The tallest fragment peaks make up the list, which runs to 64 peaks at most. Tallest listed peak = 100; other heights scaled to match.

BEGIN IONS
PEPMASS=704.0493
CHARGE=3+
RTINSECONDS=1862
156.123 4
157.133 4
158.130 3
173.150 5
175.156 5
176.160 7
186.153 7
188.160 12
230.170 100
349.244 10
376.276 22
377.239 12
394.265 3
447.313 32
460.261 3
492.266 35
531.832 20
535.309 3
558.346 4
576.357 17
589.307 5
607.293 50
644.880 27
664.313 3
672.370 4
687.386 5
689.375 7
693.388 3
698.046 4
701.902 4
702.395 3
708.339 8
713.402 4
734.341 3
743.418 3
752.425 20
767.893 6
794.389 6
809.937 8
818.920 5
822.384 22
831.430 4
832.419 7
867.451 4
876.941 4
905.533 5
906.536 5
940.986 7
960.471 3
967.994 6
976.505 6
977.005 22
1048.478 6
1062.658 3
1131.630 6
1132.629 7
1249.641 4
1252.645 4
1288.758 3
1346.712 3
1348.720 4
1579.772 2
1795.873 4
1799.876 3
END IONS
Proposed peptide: (tmt)-FDDTNPEK(tmt)EEAK(tmt)
Certainty: 0.99
Other possibilities: none
Modifications: a TMT 6/10/11-plex tag on the N-terminus, a TMT 6/10/11-plex tag on K8 and a TMT 6/10/11-plex tag on K12; Elemental formula: C84[13C]12H151N18[15N]3O31; Calculated monoisotopic mass: 2109.1198 Da; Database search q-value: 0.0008; Source protein: Glutamine--tRNA ligase (Qars1, Q8BML9); Protein's organism: Mus musculus; Measured neutral mass: 2109.126 Da
Peaks accounted for: 230.170 is tag ion, 349.244 is a1, 376.276 is y1, 377.239 is b1, 447.313 is y2, 492.266 is b2, 531.832 is y5(2+), 558.346 is y3-18, 576.357 is y3, 607.293 is b3, 644.880 is y7(2+), 687.386 is y4-18, 693.388 is y8-17(2+), 698.046 is prec-18(3+), 701.902 is y8(2+), 708.339 is b4, 713.402 is int PEK(tmt)E, 743.418 is y9-18(2+), 752.425 is y9(2+), 767.893 is b9(2+), 794.389 is a5, 809.937 is y10(2+), 822.384 is b5, 832.419 is b10(2+), 867.451 is y11(2+), 1048.478 is b7, 1062.658 is y5, 1288.758 is y7

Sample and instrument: Sample organism: Mus musculus. Recorded for this sample: strain: C57BL/6 background; material: tibialis anterior muscle; health: mixed: healthy and Duchenne muscular dystrophy models; multiplexed genotypes: wild type, mdx, mdx52 (3 mice each); fraction: IEF fraction 28. The digest was prepared with trypsin. Mass spectrometer Q Exactive, fragmentation HCD.